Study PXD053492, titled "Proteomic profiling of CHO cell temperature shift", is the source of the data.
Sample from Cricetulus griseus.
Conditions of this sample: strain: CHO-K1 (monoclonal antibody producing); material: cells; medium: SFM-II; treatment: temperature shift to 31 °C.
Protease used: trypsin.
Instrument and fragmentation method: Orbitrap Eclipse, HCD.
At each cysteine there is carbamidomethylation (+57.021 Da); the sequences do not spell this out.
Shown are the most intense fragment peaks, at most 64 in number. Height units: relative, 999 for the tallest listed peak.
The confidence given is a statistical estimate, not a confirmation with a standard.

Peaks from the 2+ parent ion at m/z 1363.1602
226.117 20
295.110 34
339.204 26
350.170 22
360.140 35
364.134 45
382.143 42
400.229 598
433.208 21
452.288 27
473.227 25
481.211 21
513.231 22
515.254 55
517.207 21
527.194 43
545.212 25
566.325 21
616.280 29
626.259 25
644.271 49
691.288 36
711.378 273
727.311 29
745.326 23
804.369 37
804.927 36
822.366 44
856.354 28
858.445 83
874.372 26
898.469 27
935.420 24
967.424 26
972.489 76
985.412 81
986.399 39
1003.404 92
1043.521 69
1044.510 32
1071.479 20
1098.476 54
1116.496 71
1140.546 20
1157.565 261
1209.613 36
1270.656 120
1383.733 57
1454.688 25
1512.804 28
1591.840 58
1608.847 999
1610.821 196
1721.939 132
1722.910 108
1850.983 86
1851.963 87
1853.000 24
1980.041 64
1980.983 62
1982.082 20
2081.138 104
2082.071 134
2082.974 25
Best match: MYSYVTEELPQLINANFPVDPQR isolated at M+1 90%
Modified residues: none | Chemical formula: C123H186N30O38S | Theoretical neutral mass: 2723.3265 Da | Matched intensity: 77% | Stretches of unproven order: M1-Y2, P10-Q11, P18-V19, P21-R23
Matched peaks:
- int(PQ), 226.117
- b2, 295.110
- int(LPQ), 339.204
- int(SYV), 350.170
- int(TEE), 360.140
- b3-H2O, 364.134
- b3, 382.143
- y3, 400.229
- int(LPQL), 452.288
- int(TEEL), 473.227
- int(YSYV), 513.231
- y4, 515.254
- a4, 517.207
- b4-H2O, 527.194
- b4, 545.212
- int(PQLIN), 566.325
- a5, 616.280
- b5-H2O, 626.259
- b5, 644.271
- y6, 711.378
- b6-H2O, 727.311
- b6, 745.326
- y14^2, 804.927
- b7-H2O, 856.354
- y7, 858.445
- b7, 874.372
- y8, 972.489
- b8-H2O, 985.412
- b8, 1003.404
- y9, 1043.521
- b9-H2O, 1098.476
- b9, 1116.496
- y10-NH3, 1140.546
- y10, 1157.565
- y11, 1270.656
- y12, 1383.733
- b12, 1454.688
- y14-NH3, 1591.840
- y14, 1608.847
- y15, 1721.939
- y16, 1850.983
- y17, 1980.041